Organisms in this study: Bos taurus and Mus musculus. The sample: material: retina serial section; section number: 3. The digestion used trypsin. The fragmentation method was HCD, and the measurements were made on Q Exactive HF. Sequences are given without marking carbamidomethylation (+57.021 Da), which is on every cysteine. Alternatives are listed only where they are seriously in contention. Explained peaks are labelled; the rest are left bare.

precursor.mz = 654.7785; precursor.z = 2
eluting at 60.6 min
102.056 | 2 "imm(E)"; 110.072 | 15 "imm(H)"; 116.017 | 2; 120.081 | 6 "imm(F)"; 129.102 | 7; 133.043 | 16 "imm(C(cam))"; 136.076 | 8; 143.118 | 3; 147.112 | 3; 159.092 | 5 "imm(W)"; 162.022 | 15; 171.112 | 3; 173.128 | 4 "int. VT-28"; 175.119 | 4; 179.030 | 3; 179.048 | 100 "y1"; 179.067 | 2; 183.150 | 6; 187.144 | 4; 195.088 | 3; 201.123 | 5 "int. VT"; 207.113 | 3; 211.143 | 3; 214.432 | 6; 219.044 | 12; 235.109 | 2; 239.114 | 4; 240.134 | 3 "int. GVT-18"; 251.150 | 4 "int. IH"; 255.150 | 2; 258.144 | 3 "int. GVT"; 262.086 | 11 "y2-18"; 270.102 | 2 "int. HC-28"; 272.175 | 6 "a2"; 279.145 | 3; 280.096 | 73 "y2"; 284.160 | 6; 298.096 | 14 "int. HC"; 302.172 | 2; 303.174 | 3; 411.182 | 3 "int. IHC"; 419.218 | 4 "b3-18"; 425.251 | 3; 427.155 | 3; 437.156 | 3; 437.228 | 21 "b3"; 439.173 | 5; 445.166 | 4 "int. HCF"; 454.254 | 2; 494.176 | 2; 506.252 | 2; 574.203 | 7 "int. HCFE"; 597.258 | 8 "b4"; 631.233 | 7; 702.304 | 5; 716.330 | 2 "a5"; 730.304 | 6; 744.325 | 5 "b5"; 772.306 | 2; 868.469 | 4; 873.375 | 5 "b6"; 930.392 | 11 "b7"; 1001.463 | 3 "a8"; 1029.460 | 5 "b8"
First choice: WIHCFEGVTC [very strong]
Modifications: only the fixed ones | Cleavages seen: 7 of 9 | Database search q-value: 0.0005 | Precursor neutral mass: 1307.542 Da